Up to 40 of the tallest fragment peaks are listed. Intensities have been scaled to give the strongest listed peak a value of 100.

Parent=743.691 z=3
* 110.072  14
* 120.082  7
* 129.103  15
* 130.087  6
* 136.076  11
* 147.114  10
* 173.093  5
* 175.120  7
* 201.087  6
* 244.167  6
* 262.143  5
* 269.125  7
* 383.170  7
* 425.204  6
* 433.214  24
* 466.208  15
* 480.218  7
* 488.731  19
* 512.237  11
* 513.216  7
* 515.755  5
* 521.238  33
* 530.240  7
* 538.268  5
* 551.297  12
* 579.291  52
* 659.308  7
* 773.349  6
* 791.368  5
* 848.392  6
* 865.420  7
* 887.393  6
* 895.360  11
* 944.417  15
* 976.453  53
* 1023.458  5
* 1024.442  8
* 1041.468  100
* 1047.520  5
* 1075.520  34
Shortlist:
1) AEQHLPDGQVIPGNNFSYDK [0.99]
Mods: none | Theoretical neutral mass: 2228.0498 Da | Explained intensity: 88% | Bonds covered: 16 of 19 | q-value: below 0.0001 | Order not fixed by the main ion series: A1-E2, Q3-H4, P6-D7
Peak annotations:
ion	m/z
imm H	110.072
imm F	120.082
y1-H2O	129.103
y1-NH3	130.087
imm Y	136.076
y1	147.114
a2	173.093
b2	201.087
y2	262.143
internal-PGN	269.125
internal-PGNN	383.170
y3	425.204
b4	466.208
b9-NH3++	480.218
b9++	488.731
y4	512.237
y9++	521.238
internal-PGNNF	530.240
b10++	538.268
a5	551.297
b5	579.291
y5	659.308
y6	773.349
b7	791.368
b8	848.392
y7	887.393
y8	944.417
b9	976.453
y9-H2O	1023.458
y9-NH3	1024.442
y9	1041.468
a10	1047.520
b10	1075.520

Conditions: The sample was digested using trypsin. The peptide ions were fragmented by HCD.